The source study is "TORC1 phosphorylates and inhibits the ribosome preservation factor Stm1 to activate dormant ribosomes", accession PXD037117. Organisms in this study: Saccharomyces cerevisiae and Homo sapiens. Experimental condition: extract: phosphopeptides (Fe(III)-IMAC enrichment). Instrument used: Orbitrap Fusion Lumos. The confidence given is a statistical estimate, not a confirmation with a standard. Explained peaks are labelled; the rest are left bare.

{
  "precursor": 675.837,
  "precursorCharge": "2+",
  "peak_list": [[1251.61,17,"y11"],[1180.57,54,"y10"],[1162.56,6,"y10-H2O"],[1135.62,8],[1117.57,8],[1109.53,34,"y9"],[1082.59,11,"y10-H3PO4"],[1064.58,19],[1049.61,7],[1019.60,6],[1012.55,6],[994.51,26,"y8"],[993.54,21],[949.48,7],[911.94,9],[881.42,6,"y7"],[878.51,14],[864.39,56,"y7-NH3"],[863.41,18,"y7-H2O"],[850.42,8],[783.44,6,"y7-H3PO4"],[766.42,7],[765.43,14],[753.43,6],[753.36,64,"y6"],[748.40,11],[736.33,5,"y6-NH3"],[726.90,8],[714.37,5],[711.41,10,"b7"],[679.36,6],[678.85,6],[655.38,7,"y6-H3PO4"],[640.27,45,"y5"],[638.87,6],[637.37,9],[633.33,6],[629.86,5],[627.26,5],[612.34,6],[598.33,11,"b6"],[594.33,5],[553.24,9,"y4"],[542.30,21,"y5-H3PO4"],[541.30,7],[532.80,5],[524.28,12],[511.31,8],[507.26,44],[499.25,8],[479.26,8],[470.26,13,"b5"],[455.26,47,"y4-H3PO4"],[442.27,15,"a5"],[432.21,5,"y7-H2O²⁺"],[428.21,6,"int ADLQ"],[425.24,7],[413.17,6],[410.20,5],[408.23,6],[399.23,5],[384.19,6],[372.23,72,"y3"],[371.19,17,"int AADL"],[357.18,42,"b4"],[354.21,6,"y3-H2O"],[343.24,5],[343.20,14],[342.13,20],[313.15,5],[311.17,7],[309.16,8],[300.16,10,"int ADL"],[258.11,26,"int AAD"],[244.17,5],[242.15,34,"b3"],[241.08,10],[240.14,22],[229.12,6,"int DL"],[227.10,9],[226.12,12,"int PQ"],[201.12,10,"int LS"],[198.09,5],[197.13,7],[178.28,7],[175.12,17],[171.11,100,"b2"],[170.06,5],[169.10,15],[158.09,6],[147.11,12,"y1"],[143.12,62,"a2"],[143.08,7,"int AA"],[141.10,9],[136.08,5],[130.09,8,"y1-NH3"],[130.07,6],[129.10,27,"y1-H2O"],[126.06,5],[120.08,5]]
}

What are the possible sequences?
1. VAADLQLST[Phospho]PQK: 99%

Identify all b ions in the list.
b2, b3, b4, b5, b6 and b7.

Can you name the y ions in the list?
y1, y3, y4, y5, y6, y7, y8, y9, y10 and y11.

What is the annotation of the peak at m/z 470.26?
m/z 470.26 corresponds to b5, i.e. the first 5 residues (VAADL), charge 1+.